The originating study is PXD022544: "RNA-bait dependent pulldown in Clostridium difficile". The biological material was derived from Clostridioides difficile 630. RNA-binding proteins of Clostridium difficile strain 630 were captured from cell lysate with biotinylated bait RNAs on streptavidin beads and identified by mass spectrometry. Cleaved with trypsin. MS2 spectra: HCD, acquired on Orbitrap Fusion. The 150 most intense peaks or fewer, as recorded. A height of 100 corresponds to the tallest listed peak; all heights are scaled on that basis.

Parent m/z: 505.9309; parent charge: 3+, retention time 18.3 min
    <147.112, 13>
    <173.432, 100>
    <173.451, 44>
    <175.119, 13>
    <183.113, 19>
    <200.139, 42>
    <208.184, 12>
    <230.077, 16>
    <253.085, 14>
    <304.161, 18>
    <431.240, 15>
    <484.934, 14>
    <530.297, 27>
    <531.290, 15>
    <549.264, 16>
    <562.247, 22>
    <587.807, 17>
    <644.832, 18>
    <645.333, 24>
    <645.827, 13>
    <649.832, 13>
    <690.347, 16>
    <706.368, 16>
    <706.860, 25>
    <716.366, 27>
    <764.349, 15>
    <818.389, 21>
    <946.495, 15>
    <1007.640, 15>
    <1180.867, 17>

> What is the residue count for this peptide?
Residues: 12.

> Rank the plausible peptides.
NLNDLKQKEEER (confidence 0.99)

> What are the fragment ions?
175.119 [y1] | 200.139 [a2] | 304.161 [y2] | 530.297 [y8^2+] | 562.247 [y4] | 587.807 [y9^2+] | 644.832 [y10^2+] | 645.333 [y10^2+ isotope] | 690.347 [y5] | 818.389 [y6] | 946.495 [y7]